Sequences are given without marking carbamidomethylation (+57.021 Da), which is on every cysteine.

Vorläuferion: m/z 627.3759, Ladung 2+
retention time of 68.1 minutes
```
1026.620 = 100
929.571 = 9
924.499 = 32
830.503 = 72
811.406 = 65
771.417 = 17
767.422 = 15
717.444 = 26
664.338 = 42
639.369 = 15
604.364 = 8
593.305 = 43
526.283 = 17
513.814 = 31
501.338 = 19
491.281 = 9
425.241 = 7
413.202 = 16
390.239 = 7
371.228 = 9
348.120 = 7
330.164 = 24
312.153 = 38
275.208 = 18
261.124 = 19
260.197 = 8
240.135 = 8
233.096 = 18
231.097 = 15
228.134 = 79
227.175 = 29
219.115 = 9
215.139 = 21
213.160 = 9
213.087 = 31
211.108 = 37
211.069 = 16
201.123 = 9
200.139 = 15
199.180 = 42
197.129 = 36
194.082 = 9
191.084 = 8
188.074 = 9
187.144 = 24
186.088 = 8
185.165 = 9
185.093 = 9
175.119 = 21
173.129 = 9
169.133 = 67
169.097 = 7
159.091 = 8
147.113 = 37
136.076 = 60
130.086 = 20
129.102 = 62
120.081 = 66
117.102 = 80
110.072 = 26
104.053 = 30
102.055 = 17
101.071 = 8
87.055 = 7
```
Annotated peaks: 147.113 is y1 +K, 260.197 is y2 +L, 501.338 is y4 +LQ, 830.503 is y7 +SEI, 929.571 is y8 +V, 1026.620 is y9 +P, 513.814 is y9(2+), 228.134 is b2 +VQ, 129.102 is y1-H2O, 130.086 is y1-NH3, 371.228 is y3-NH3, 211.108 is b2-NH3, 200.139 is a2, 330.164 is SEI internal, 413.202 is PVSE internal, 639.369 is PVSEIL internal, 101.071 is imm. Q, 102.055 is imm. E
Putative peptide: VQPVSEILQLK 0.99
Modified residues: none; Elemental formula: C57H100N14O17; Calculated monoisotopic mass: 1252.7391 Da; Explained intensity: 35%; Measured neutral mass: 1252.737 Da; Order not shown by the fragments: V1-Q2, S5-I7, L8-Q9

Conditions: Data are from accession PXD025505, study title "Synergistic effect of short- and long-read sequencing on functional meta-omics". The study compares short-read, long-read and hybrid metagenomic assemblies for gene and protein prediction. For one human fecal sample from a healthy volunteer, metatranscriptomic and metaproteomic data were used to check the metagenome-based protein predictions. The single metaproteomic run is searched against the predicted protein databases. Recorded for this sample: organism: human gut metagenome; material: feces; clinical group: healthy; extract: protein fraction from sequential DNA/RNA/protein extraction, in-gel tryptic digest. Protease for the digest: trypsin. Spectrometer: Q Exactive HF.